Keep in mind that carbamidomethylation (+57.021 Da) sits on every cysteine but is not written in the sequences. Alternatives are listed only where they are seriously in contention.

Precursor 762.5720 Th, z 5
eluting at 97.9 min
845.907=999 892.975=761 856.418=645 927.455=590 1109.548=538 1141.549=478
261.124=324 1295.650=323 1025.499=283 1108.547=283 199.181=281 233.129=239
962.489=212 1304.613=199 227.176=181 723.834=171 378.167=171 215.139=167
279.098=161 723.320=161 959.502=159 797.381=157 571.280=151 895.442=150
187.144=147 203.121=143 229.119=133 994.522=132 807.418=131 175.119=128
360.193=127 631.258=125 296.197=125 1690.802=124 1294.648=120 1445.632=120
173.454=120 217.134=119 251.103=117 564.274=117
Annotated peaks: 797.381: y14^2, 1690.802: y15, 845.907: y15^2, 564.274: y15^3, 895.442: y16^2, 1025.499: y18^2, 856.418: b8, 927.455: b9, 1141.549: b11, 571.280: b11^2, 1304.613: b12, 1108.547: b20^2, 229.119: internal VE, 233.129: internal PY-CO, 251.103: internal DY-CO, 261.124: internal PY, 279.098: internal DY, 360.193: internal PYV, 378.167: internal VDY
Putative peptide: VIRDEAGDAVDYVVEQPYVPFGNNDDRTDELAVK
Posterior probability: 90%
Mods: none
Chemical formula: C166H254N44O59
Monoisotopic mass: 3807.8228 Da
Precursor mass error: +0.2 ppm
From protein: Formate acetyltransferase (pflB, D5RDZ7)
Protein's organism: Fusobacterium nucleatum
Neutral mass: 3807.824 Da

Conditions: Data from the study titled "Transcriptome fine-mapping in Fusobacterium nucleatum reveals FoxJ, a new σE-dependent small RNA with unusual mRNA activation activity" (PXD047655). Organism: Fusobacterium nucleatum subsp. nucleatum ATCC 23726. Sample details: strain: ATCC 23726; material: cells; genome: NZ_CP028109.1. Protease: trypsin. Spectra from Orbitrap Fusion, fragmentation method HCD.